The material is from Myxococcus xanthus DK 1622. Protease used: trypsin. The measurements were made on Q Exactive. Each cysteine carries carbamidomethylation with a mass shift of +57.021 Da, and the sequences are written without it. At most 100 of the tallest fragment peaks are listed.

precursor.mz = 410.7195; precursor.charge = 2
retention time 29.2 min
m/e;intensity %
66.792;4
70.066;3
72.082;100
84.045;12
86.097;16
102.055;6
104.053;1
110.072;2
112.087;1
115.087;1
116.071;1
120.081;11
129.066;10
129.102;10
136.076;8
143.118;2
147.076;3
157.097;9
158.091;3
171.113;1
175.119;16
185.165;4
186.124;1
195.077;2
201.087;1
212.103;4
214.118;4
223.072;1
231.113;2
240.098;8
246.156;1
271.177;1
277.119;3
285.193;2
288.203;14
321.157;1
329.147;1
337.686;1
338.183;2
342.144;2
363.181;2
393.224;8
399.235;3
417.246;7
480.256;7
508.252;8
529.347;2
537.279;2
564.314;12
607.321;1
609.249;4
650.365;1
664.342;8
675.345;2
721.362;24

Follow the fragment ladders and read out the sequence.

The 2+ precursor at m/z 410.7195 corresponds to a neutral mass of 819.424 Da.

The y series is read from the C-terminus and starts from water plus a proton (19.018):
y1 175.119: +156.101 = R
y2 246.156: +71.037 = A
y3 393.224: +147.068 = F
y4 508.252: +115.028 = D
y5 607.321: +99.069 = V
y6 664.342: +57.021 = G
y7 721.362: +57.020 = G
From: last y ion; to: whole peptide (MH+); difference: 99.07 = V

b ions in order from the N-terminus, measured from a proton (1.007):
b ion 157.097: +156.090 = tentatively R, or G + V, order unknown
b ion 214.118: +57.021 = G

Sequence matched: VGGVDFAR (theoretical mass 819.424 Da).

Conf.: 99%
What each peak is: 72.082 (immonium V) | 721.362 (y7) | 175.119 (y1) | 120.081 (immonium F) | 129.102 (a2) | 157.097 (b2) | 664.342 (y6) | 508.252 (y4) | 393.224 (y3) | 214.118 (b3) | 158.091 (y1-NH3) | 112.087 (immonium R-NH3) | 607.321 (y5) | 329.147 (GGVD internal) | 186.124 (a3) | 246.156 (y2)